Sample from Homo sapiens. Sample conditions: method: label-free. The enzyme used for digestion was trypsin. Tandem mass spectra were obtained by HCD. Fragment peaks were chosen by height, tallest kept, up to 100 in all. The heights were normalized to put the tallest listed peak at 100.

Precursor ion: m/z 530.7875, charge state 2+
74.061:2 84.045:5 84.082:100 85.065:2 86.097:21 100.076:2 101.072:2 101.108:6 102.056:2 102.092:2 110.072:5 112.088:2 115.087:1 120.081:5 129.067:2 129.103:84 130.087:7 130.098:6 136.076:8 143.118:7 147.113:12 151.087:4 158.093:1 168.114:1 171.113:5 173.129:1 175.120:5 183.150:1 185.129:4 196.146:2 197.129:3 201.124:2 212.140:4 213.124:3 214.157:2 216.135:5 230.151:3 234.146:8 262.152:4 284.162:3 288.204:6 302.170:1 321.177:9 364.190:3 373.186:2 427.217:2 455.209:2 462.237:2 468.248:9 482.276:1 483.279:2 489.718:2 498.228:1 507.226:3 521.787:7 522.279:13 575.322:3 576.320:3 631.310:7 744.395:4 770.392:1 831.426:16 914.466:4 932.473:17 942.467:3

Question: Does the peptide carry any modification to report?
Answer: No modifications to list.

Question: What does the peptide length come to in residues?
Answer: 9 residues long.

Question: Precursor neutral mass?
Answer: Computed: 1059.560 Da. Method: (m/z − 1.00728) × 2.

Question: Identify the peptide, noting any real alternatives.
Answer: KTSLYFSSK 99%

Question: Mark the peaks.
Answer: imm. T = 74.061 | imm. K-NH3 = 84.082 | imm. L/I = 86.097 | a1 = 101.108 | imm. F = 120.081 | y1-H2O = 129.103 | y1-NH3 = 130.087 | imm. Y = 136.076 | y1 = 147.113 | b2-H2O = 212.140 | b2-NH3 = 213.124 | y2-H2O = 216.135 | b2 = 230.151 | y2 = 234.146 | TSL-H2O internal = 284.162 | TSL internal = 302.170 | y3 = 321.177 | y6-NH3++ = 364.190 | y4 = 468.248 | precursor-H2O++ = 521.787 | precursor-NH3++ = 522.279 | b5-H2O = 575.322 | y5 = 631.310 | y6 = 744.395 | y7 = 831.426 | b8 = 914.466 | y8 = 932.473

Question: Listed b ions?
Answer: b2 and b8.